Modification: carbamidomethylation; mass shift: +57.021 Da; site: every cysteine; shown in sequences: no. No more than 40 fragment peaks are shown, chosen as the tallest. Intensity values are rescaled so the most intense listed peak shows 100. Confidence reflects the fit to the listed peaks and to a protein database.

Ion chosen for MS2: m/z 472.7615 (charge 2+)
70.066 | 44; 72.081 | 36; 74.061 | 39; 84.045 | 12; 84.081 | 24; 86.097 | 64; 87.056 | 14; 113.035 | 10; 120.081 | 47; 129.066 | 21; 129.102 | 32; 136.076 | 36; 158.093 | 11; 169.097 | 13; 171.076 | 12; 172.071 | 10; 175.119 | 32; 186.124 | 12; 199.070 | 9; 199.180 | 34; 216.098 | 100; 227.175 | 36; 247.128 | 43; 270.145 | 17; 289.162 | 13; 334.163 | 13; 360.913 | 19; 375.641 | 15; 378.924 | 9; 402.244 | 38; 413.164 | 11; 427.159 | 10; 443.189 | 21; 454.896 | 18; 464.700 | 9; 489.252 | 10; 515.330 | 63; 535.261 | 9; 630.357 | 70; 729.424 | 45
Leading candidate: TNVDLLNR (prob. 0.99)
Calculated mass: 943.5087 Da
Backbone bonds with an ion: 6 of 7
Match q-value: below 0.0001
Species: Bacillus atrophaeus
Residues the ladder does not order: T1-N2
Labelled peaks:
- 72.081: Imm-V
- 74.061: a1
- 86.097: Imm-L/I
- 87.056: Imm-N
- 158.093: y1-NH3
- 175.119: y1
- 199.070: b2-NH3
- 199.180: internal LL-CO
- 216.098: b2
- 227.175: internal LL
- 289.162: y2
- 402.244: y3
- 413.164: b4-NH3
- 515.330: y4
- 630.357: y5
- 729.424: y6

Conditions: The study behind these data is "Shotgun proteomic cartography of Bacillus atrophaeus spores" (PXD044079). Sample from Bacillus atrophaeus ATCC 9372. Conditions of this sample: strain: ATCC 9372; material: spores; extract: SDS-PAGE single band, trypsin digest. Protein digestion was performed with trypsin. The data come from Q Exactive HF.